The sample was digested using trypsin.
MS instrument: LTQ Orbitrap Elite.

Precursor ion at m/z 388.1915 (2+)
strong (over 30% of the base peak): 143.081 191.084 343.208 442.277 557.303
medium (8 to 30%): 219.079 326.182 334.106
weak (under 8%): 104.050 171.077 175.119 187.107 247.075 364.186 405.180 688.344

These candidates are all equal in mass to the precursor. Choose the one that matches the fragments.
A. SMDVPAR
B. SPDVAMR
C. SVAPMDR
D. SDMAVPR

A, which is SMDVPAR. b and y ions with a match: 7 for A, 2 for B, 3 for C and 4 for D.

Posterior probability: 99%
Matched peaks: 175.119 y1, 343.208 y3, 442.277 y4, 557.303 y5, 688.344 y6, 219.079 b2, 334.106 b3, 326.182 y3-17, 191.084 a2, 247.075 internal MD